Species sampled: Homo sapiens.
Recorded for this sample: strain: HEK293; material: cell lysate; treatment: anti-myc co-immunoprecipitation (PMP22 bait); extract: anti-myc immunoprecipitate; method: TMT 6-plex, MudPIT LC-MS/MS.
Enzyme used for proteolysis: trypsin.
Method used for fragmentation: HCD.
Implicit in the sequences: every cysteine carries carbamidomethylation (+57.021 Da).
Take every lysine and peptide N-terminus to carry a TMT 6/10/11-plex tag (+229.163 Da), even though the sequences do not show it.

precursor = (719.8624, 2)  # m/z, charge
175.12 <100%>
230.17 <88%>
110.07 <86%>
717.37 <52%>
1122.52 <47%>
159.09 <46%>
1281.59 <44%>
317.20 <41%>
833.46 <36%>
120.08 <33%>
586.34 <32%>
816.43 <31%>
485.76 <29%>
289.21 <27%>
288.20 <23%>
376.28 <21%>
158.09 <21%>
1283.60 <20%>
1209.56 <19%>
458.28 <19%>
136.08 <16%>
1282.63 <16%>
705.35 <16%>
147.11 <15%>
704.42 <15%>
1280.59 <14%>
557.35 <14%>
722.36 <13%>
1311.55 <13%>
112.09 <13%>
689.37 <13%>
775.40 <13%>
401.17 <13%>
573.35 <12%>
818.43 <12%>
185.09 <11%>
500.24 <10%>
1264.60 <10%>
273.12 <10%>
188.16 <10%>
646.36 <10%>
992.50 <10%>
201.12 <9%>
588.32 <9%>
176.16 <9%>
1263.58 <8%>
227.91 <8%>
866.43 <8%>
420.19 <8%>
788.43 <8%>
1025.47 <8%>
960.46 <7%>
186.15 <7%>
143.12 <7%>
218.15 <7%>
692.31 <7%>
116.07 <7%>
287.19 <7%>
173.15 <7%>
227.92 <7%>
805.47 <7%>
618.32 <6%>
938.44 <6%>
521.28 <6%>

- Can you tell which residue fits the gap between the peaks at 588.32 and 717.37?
  Measured gap 129.05 versus residue mass 129.04: a match to glutamate (E).

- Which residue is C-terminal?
  Arginine, i.e. R.

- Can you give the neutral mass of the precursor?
  1437.710 Da, which is the difference m/z − 1.00728 multiplied by 2.

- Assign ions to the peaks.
  - y1, 175.12
- tag ion, 230.17
- b5, 717.37
- y9, 1122.52
- imm. W, 159.09
- b1, 317.20
- imm. F, 120.08
- b6, 816.43
- a1, 289.21
- y1-NH3, 158.09
- y5, 722.36
- imm. R-NH3, 112.09
- a5, 689.37
- int(PSSE), 401.17
- int(PSSEV), 500.24
- b9, 1264.60
- y2-NH3, 273.12
- b4, 588.32
- y3-NH3, 420.19
- a6, 788.43
- y8, 1025.47
- y7, 938.44

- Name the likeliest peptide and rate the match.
  SPSSEVWFDR
P(correct): 99%

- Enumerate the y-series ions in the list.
  y1, y5, y7, y8 and y9.

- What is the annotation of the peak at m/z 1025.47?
  It is y8 at m/z 1025.47: the last 8 residues (SSEVWFDR), charge 1+.

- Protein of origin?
  Serine/threonine-protein kinase mTOR (MTOR, P42345), residues 2307 to 2316.